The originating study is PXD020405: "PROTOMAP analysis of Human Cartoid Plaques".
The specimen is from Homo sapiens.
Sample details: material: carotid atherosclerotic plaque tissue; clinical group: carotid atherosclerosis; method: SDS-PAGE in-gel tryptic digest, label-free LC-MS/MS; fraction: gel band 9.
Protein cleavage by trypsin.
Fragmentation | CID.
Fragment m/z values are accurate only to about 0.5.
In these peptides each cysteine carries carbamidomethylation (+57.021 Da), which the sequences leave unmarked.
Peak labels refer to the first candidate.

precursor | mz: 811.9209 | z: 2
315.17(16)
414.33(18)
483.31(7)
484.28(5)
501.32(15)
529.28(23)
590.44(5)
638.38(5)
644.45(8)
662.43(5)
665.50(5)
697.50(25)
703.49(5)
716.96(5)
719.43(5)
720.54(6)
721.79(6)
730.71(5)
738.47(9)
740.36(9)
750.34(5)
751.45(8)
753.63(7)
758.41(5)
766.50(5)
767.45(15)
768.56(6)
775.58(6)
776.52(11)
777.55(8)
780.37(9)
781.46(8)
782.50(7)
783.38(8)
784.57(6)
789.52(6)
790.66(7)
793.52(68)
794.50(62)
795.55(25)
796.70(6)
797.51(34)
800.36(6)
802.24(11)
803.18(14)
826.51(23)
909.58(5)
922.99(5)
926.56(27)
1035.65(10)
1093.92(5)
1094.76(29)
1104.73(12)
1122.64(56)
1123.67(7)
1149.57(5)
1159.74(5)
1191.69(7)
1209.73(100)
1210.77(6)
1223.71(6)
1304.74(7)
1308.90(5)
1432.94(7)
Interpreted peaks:
ion	m/z
y5+	529.28
y7+	697.50
y8+	826.51
y11+	1122.64
y12+	1209.73
y13+	1308.90
b3+	315.17
b4+	414.33
b5+	501.32
b8+	797.51
b9+	926.56
b11+	1094.76
b13+	1304.74
b14+	1432.94
y11-H2O+	1104.73
b5-H2O+	483.31
b9-NH3+	909.58
precursor-H2O++	803.18
y11+ isotope	1123.67
y12+ isotope	1210.77
Sequence: NSLVSPAQEPAPLQTA (confidence 0.99)
Modified residues: none
Formula: C70H115N19O25
Error: -2.4 ppm
Explained intensity: 50%
Bonds covered: 8 of 15
Source protein: Calcium/calmodulin-dependent protein kinase type II subunit gamma (CAMK2G, Q13555)
Neutral mass: 1621.827 Da